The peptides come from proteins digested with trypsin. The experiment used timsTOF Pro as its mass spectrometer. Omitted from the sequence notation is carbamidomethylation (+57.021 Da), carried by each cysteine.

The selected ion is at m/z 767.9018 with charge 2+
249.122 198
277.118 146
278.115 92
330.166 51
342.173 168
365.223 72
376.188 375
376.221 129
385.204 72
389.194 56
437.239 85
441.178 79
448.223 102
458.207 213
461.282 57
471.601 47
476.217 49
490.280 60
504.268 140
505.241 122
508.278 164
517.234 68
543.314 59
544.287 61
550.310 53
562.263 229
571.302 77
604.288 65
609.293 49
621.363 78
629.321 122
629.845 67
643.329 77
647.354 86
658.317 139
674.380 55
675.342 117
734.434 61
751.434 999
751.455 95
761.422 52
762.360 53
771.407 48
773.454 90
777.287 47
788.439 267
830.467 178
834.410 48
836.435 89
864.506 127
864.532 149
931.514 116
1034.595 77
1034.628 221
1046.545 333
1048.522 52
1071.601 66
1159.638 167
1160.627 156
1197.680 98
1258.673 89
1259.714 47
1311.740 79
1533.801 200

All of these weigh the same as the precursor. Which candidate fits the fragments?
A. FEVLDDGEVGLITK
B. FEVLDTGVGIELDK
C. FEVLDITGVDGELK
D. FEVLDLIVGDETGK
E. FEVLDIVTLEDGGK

FEVLDTGVGIELDK, listed as B. How many b and y ions match? 8 for A, 13 for B, 8 for C, 9 for D and 8 for E.

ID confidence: 0.99
Peak identities: 376.188 (b3) | 1046.545 (y10) | 249.122 (a2) | 830.467 (y8) | 1159.638 (y11) | 277.118 (b2) | 504.268 (y4) | 931.514 (y9) | 773.454 (y7) | 1258.673 (y12) | 571.302 (y11-H2O^2+) | 629.845 (y12^2+) | 604.288 (b5) | 674.380 (y6) | 762.360 (b7) | 330.166 (internal-LDT)